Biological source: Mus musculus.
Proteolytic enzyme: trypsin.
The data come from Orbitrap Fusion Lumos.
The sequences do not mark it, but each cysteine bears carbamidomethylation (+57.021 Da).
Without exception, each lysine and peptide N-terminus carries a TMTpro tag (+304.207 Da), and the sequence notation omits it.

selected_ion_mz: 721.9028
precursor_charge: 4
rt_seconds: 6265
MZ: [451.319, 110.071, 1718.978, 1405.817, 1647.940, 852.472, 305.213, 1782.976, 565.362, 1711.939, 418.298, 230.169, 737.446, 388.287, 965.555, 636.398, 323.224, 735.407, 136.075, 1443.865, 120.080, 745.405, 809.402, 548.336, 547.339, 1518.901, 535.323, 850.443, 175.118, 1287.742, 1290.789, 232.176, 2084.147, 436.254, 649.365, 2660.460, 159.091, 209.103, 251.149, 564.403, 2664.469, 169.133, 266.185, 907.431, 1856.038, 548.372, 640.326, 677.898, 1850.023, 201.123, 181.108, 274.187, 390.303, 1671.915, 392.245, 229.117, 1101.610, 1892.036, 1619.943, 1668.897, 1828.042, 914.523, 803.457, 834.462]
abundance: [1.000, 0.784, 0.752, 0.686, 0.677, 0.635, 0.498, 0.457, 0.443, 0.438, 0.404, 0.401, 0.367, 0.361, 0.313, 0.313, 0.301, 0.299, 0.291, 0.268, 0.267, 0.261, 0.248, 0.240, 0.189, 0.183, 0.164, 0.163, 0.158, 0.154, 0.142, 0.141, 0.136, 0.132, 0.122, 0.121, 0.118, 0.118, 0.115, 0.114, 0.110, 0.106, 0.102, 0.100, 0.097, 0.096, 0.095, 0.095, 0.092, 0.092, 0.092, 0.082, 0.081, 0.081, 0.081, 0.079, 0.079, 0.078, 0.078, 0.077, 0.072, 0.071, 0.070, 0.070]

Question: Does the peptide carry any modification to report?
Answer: Yes, record oxidation on M3.

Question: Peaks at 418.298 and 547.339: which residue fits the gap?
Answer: Measured gap 129.041 versus residue mass 129.043: a match to glutamate (E).

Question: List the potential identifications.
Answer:
#1 LEM(ox)DLKDLEAHIDTANK (99%)

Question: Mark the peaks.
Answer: y(1) (451.319) | y(2) (565.362) | y(3) (636.398) | y(4) (737.446) | y(5) (852.472) | y(6) (965.555) | b(1) (418.298) | b(2) (547.339) | b(4) (809.402) | b(6)^2+ (677.898) | b(7)^2+ (735.407) | b(9) (1711.939) | b(10) (1782.976) | y(2)-17 (548.336) | y(5)-18 (834.462) | b(4)-64 (745.405) | b(6)-64 (1290.789) | b(7)-64 (1405.817) | b(8)-64 (1518.901) | b(9)-64 (1647.940) | b(10)-64 (1718.978) | b(11)-64 (1856.038) | b(13)-64 (2084.147) | a(1) (390.303) | internal AH-28 (181.108) | internal DL-28 (201.123) | internal AH (209.103) | internal DL (229.117) | internal HI (251.149) | immonium H (110.071) | cleaved tag (305.213)

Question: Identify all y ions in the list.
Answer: y1, y2, y3, y4, y5 and y6.

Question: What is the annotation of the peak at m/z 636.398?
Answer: The m/z 636.398 peak is y(3), meaning the last 3 residues (ANK), charge 1+.